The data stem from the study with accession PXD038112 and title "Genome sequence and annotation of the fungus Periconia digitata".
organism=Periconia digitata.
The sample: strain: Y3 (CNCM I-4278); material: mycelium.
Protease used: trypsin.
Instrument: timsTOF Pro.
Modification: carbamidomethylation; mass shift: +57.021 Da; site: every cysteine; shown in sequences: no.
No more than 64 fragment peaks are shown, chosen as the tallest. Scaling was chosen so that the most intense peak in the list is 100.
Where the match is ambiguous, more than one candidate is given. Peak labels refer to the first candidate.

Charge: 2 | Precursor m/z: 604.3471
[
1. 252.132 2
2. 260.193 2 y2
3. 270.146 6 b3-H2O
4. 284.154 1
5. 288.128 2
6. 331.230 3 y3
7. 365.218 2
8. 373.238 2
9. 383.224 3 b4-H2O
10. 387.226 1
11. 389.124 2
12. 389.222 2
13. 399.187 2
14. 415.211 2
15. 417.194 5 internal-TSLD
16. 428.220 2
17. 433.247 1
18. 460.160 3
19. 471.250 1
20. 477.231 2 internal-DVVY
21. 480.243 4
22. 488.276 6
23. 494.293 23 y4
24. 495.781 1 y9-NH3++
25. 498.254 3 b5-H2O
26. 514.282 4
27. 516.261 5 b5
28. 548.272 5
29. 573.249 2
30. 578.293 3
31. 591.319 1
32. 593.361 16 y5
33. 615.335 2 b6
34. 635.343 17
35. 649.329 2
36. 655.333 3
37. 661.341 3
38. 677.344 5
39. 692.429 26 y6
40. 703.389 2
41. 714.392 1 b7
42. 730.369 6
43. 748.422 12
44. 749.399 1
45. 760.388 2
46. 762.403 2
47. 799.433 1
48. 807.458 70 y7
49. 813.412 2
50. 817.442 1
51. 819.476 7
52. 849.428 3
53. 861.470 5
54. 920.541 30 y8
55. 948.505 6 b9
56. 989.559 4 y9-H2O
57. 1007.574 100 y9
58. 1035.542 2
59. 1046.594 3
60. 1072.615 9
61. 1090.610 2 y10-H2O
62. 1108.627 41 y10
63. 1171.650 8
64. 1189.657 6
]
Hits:
- VTSLDVVYALK (prob. 0.99)
Modified residues: none; Molecular formula: C56H94N12O17; Error: -5.2 ppm; Intensity explained: 70%; Cleavages seen: 9 of 10; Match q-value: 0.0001; Protein: Histone H4 (PDIGIT_LOCUS14321, A0A9W4UFF2); Protein's organism: Periconia digitata; Specificity: one end was not made by the enzyme